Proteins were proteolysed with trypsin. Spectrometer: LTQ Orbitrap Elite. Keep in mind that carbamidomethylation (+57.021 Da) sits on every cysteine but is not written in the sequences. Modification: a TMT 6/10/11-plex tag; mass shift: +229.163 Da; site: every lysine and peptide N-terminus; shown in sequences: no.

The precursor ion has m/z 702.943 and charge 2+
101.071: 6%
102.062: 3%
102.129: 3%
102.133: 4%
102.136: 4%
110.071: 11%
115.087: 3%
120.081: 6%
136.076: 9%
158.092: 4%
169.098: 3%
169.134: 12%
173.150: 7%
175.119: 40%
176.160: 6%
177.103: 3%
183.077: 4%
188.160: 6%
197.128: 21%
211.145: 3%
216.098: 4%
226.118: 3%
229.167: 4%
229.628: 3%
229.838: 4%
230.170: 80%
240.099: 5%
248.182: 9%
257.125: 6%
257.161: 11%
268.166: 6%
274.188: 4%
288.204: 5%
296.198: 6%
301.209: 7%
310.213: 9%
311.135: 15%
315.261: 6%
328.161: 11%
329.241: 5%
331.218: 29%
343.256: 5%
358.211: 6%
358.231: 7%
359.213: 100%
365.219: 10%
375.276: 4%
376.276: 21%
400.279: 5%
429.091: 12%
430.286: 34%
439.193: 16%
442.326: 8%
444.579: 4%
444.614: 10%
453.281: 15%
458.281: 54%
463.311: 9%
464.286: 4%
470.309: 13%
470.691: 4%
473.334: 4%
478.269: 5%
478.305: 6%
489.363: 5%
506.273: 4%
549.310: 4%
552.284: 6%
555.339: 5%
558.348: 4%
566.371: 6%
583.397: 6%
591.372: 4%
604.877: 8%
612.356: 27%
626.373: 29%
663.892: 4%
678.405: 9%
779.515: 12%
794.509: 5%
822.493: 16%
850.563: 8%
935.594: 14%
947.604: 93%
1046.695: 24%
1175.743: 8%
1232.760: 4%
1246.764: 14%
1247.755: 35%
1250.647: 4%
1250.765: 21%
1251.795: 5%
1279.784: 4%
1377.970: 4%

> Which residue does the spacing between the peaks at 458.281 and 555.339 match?
The step is 97.058; proline (P) has residue mass 97.053 and matches it.

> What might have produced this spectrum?
EVPAPVLPVVR - 99%

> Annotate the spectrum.
158.09 y1-NH3, 169.10 int PA, 169.13 int VP-CO, 175.12 y1, 197.13 int VP, 211.15 int LP, 230.17 tag ion, 257.16 y2-NH3, 268.17 int VPA, 274.19 y2, 296.20 int PVV, 310.21 int PVL, 331.22 a1, 359.21 b1, 365.22 int VPAP, 430.29 a2, 453.28 y4-NH3, 458.28 b2, 470.31 y4, 478.31 int PAPVL, 555.34 b3, 566.37 y5-NH3, 583.40 y5, 626.37 b4, 779.52 y7, 822.49 b6, 947.60 y9

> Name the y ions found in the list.
y1, y2, y4, y5, y7 and y9.

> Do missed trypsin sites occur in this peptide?
None present.

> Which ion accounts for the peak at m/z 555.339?
m/z 555.339 = b3; the first 3 residues (EVP), charge 1+.